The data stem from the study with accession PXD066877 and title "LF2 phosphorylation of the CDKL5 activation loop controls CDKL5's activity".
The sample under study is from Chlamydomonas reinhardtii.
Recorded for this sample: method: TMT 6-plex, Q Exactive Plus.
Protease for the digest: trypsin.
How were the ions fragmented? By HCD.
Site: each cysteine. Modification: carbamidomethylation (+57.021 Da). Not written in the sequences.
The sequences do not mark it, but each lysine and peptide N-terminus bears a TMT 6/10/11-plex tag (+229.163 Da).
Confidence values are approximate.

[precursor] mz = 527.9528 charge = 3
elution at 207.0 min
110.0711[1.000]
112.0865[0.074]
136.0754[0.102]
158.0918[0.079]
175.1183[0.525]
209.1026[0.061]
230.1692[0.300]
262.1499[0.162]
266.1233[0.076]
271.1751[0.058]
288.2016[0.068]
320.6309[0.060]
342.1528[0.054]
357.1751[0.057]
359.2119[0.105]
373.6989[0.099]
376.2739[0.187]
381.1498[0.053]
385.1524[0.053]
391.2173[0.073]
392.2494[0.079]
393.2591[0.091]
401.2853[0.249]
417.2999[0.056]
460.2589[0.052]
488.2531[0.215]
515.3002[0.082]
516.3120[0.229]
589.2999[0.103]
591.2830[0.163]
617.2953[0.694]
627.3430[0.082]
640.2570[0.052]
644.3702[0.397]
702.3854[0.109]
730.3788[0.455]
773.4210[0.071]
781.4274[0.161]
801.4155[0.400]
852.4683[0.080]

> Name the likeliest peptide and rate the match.
1. EQ[Deamidated]ELAHQDIIR (prob. 99%)

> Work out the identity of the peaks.
immonium H 110.0711 | immonium R-NH3 112.0865 | y1-NH3 158.0918 | y1 175.1183 | internal AH 209.1026 | whole tag 230.1692 | internal HQ 266.1233 | y2-NH3 271.1751 | y2 288.2016 | internal QDI 357.1751 | b1 359.2119 | internal HQD 381.1498 | y6++ 391.2173 | y3 401.2853 | a2 460.2589 | b2 488.2531 | y4 516.3120 | a3 589.2999 | b8++ 591.2830 | b3 617.2953 | y5-NH3 627.3430 | y5 644.3702 | a4 702.3854 | b4 730.3788 | a5 773.4210 | y6 781.4274 | b5 801.4155 | y7 852.4683

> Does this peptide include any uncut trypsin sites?
None present.